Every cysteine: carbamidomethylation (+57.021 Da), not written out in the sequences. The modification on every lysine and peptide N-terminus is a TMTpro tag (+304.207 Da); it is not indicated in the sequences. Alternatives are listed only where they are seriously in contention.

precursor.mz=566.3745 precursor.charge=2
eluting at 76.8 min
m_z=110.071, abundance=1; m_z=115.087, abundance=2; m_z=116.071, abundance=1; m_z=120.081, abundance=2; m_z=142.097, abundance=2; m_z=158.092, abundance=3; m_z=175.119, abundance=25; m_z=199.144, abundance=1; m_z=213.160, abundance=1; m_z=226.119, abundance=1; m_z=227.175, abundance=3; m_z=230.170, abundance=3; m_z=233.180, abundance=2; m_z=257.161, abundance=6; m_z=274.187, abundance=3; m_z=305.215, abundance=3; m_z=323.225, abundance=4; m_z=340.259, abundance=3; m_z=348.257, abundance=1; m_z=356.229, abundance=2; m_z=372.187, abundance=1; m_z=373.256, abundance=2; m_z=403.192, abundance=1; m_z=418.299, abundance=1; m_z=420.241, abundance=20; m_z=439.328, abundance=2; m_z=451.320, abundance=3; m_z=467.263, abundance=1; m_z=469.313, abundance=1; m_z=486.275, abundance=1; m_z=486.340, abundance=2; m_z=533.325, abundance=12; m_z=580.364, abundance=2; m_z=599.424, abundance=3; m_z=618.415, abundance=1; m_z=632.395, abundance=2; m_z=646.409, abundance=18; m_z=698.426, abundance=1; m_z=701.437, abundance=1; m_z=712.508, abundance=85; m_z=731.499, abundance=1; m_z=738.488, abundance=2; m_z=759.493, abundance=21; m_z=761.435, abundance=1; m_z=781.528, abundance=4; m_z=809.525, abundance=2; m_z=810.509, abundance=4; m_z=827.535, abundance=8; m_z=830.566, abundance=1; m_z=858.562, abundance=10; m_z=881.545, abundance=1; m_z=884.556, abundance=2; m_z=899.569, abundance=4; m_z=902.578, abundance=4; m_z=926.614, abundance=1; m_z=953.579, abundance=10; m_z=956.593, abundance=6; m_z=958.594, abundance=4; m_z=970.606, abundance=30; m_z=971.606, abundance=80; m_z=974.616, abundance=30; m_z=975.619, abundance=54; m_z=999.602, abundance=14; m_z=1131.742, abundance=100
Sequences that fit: {"N[Deamidated]LILVVR": "confident"}
Mods: deamidation on N1; Backbone bonds with an ion: 6 of 6; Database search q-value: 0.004; Source protein: Clathrin heavy chain 1 (Cltc, P11442); Taxon: Rattus norvegicus; Neutral mass: 1130.734 Da; Order taken from the database: none
Peak labels: 158.092 -> y1-17, 175.119 -> y1, 257.161 -> y2-17, 274.187 -> y2, 305.215 -> tag ion, 340.259 -> int. LIL, 356.229 -> y3-17, 373.256 -> y3, 420.241 -> b1, 439.328 -> int. LILV, 469.313 -> y4-17, 486.340 -> y4, 533.325 -> b2, 599.424 -> y5, 618.415 -> a3, 646.409 -> b3, 712.508 -> y6, 731.499 -> a4, 759.493 -> b4, 830.566 -> a5, 858.562 -> b5, 1131.742 -> p

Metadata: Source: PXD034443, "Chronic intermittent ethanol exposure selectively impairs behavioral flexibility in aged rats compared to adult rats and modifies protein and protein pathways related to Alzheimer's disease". The sample comes from Rattus norvegicus. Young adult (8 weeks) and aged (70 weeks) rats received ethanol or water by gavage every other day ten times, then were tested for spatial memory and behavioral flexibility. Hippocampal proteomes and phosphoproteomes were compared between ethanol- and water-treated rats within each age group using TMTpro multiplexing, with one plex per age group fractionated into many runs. Experimental condition: material: hippocampus; time: aged (70 weeks old at start); tmt mix: ethanol gavage and water gavage rats; fraction: 9. The proteins had been digested by trypsin. Instrument of acquisition: Q Exactive HF.